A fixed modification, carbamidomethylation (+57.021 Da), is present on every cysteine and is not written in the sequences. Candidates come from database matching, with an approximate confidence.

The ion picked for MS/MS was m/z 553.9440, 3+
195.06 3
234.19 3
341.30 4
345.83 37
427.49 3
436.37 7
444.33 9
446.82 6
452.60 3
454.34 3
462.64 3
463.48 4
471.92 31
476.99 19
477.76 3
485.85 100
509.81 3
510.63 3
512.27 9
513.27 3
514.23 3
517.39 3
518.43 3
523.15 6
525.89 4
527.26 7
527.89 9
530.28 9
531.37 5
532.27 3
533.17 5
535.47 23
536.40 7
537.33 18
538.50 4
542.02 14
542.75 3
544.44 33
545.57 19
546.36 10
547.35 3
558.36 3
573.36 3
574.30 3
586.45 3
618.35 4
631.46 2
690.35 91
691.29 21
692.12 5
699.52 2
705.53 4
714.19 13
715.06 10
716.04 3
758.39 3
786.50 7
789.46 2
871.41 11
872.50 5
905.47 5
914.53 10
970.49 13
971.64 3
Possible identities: {"RAISVDDNVPETESK": "99%"}
Monoisotopic mass: 1658.8111 Da; Explained intensity: 51%; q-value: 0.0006; Measured neutral mass: 1658.810 Da
What each peak is: 234.19 y2, 690.35 y6, 345.83 y6 2+, 789.46 y7, 509.81 y9 2+, 341.30 b3, 527.26 b5, 871.41 b8, 436.37 b8 2+, 970.49 b9, 485.85 b9 2+, 714.19 b13 2+, 476.99 b9-H2O 2+, 691.29 y6 iso1, 872.50 b8 iso1, 971.64 b9 iso1

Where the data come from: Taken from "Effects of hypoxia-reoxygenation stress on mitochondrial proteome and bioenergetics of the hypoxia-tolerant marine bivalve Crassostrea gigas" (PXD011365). Sample organism: Magallana gigas. Conditions of this sample: material: gill mitochondria; extract: phosphoprotein-enriched mitochondrial proteins. Peptides were generated by digestion with trypsin. Fragment m/z values are accurate only to about 0.5.